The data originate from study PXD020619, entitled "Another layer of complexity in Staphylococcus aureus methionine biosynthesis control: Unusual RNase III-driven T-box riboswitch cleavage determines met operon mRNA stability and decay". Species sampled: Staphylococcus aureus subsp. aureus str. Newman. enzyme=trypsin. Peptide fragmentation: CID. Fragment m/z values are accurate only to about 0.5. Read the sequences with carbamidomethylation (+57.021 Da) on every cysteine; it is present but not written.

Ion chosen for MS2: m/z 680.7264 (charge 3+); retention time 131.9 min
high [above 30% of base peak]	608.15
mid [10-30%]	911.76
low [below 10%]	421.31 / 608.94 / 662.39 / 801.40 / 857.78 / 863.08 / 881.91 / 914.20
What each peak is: y16+++ 608.15, y16++ 911.76, y15++ 863.08, y7+ 801.40
Peptide call: FAPPLIITKEELDLALEK
Confidence: 0.60